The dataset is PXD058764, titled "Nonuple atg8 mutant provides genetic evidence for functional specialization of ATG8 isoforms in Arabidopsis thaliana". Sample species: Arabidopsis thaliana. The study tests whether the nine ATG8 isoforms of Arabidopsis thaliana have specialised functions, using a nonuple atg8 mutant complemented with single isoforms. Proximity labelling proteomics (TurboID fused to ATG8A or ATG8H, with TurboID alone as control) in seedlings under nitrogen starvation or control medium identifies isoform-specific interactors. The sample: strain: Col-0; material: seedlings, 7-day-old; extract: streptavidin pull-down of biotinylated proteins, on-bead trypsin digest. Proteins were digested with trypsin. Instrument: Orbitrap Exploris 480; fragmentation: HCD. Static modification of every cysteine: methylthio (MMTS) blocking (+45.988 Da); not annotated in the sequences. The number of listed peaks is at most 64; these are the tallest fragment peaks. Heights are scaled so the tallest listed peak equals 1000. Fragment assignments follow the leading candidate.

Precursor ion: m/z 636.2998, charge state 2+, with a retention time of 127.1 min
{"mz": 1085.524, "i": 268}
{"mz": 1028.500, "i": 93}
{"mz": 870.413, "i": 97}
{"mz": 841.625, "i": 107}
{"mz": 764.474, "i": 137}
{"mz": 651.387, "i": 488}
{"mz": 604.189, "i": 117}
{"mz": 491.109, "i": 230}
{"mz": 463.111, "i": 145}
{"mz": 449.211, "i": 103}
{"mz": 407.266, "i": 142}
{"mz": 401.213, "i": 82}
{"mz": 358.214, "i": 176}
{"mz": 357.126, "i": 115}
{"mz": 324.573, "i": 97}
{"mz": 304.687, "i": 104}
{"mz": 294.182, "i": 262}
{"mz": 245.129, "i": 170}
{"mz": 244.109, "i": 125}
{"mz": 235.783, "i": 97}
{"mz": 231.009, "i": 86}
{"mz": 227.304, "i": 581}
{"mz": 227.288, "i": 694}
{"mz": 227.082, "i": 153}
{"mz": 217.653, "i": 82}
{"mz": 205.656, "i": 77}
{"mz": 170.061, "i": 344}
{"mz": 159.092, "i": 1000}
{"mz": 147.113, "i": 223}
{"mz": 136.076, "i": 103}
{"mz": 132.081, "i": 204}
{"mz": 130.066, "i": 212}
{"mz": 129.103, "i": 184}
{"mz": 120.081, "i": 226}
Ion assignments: 147.113 (y1), 294.182 (y2), 407.266 (y3), 651.387 (y5), 764.474 (y6), 1028.500 (y8), 1085.524 (y9), 244.109 (b2), 129.103 (y1-H2O), 245.129 (internal PF), 358.214 (internal LPF), 120.081 (imm. F), 159.092 (imm. W)
Shortlist:
* WGCDLPFLFK [secure]
Monoisotopic mass: 1270.5879 Da
Explained intensity: 48%
Bonds covered: 7 of 9
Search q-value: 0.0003
Observed mass: 1270.585 Da